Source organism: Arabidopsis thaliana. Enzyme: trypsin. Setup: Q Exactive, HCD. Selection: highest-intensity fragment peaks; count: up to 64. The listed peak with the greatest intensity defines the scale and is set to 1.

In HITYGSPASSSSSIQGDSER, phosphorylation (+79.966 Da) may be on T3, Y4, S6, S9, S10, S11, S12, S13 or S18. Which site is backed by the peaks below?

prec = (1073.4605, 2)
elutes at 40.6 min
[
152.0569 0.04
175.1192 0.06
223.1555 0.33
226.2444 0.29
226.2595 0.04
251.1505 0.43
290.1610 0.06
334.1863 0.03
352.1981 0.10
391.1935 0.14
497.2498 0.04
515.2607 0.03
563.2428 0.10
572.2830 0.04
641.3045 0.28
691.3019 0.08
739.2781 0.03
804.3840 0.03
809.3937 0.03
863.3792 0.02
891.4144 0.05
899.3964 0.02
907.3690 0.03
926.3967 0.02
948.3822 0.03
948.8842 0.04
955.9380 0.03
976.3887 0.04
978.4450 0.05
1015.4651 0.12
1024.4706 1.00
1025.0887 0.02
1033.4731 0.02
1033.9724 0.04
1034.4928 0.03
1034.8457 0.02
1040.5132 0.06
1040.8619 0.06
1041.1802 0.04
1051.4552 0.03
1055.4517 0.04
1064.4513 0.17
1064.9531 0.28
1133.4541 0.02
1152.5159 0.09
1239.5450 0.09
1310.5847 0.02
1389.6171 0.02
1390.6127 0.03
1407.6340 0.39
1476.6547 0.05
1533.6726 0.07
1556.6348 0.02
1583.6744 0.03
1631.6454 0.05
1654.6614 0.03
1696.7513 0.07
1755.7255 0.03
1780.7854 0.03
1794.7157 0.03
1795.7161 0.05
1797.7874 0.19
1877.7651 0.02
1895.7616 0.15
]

Compatible with b4 at 515.2607, b5 at 572.2830 and y16 at 1631.6454: S6. Not compatible: Y4. Judged by b3 at 352.1981, b5 at 572.2830 and y16 at 1631.6454, the fit is to S6 and not to T3. b8 at 907.3690, y12 at 1239.5450 and y14 at 1407.6340 can be matched with the modification on S6, but not with it on S9. Site: S6. Peptide: HITYGS[+79.9663]PASSSSSIQGDSER.

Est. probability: 99%
Peak identities:
* 175.1192 = y1
* 391.1935 = y3
* 563.2428 = y5
* 691.3019 = y6
* 804.3840 = y7
* 891.4144 = y8
* 978.4450 = y9
* 1152.5159 = y11
* 1239.5450 = y12
* 1310.5847 = y13
* 1407.6340 = y14
* 1631.6454 = y16
* 1794.7157 = y17
* 1895.7616 = y18
* 948.3822 = y18^2
* 251.1505 = b2
* 352.1981 = b3
* 515.2607 = b4
* 572.2830 = b5
* 739.2781 = b6
* 907.3690 = b8
* 1583.6744 = b15
* 1755.7255 = b17
* 1389.6171 = y14-H2O
* 1390.6127 = y14-NH3
* 1476.6547 = y15-H3PO4
* 1556.6348 = y15-H2O
* 1533.6726 = y16-H3PO4
* 1696.7513 = y17-H3PO4
* 1797.7874 = y18-H3PO4
* 1877.7651 = y18-H2O
* 899.3964 = y18-H3PO4^2
* 955.9380 = y19-H3PO4^2
* 334.1863 = b3-H2O
* 497.2498 = b4-H2O
* 641.3045 = b6-H3PO4
* 809.3937 = b8-H3PO4
* 976.3887 = b9-H2O
* 223.1555 = a2
* 1024.4706 = precursor-H3PO4^2
* 1064.4513 = precursor-H2O^2
* 1064.9531 = precursor-NH3^2
* 948.8842 = y18^2 M+1
* 1795.7161 = y17 M+1